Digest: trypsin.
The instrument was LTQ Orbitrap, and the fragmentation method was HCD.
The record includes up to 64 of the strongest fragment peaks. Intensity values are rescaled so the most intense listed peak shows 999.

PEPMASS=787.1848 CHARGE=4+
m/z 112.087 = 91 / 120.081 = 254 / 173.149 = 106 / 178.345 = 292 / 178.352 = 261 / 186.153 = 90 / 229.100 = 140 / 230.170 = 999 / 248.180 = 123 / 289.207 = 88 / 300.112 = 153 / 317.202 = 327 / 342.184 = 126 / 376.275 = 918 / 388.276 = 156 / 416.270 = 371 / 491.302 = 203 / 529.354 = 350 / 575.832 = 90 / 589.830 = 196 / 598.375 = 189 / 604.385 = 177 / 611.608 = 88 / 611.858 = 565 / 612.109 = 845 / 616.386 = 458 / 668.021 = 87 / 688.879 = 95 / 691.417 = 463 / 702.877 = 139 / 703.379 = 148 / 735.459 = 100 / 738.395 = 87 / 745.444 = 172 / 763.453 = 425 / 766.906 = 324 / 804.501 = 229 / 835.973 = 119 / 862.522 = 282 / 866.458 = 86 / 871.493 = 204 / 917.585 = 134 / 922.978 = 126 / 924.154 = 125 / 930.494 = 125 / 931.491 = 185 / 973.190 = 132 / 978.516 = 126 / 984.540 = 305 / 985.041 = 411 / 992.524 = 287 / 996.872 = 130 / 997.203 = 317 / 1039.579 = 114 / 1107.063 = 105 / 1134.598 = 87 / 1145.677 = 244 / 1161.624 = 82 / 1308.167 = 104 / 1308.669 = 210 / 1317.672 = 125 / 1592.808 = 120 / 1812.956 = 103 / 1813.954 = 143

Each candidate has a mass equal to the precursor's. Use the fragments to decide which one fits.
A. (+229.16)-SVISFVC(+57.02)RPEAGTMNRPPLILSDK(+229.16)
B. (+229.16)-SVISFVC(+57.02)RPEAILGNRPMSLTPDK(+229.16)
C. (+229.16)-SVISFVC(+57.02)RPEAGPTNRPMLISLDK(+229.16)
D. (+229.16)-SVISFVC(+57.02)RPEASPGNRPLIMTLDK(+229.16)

C = (+229.16)-SVISFVC(+57.02)RPEAGPTNRPMLISLDK(+229.16). The b and y ion matches total 19 for A, 15 for B, 22 for C and 16 for D.

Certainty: 0.99
Peak assignments: 230.17 is whole tag | 376.28 is y1 | 691.42 is y4 | 616.39 is b4 | 763.45 is b5 | 985.04 is y16 2+ 13C | 416.27 is b2 | 529.35 is b3 | 317.20 is b1 | 766.91 is b12 2+ | 984.54 is y16 2+ | 992.52 is b16-NH3 2+ | 862.52 is b6 | 120.08 is Imm-F | 1145.68 is y8 | 804.50 is y5 | 871.49 is y14 2+ | 491.30 is y2 | 589.83 is b8 2+ | 598.38 is b4-H2O | 604.39 is y3 | 745.44 is b5-H2O | 388.28 is a2 | 703.38 is b10 2+ 13C | 229.10 is internal PM | 702.88 is b10 2+ | 917.59 is y6 | 342.18 is internal PML | 922.98 is b15 2+ | 924.15 is b23 3+ | 835.97 is y13 2+ | 735.46 is a5 | 112.09 is Imm-R-NH3 | 289.21 is a1 | 738.40 is b11 2+ | 1161.62 is b8-NH3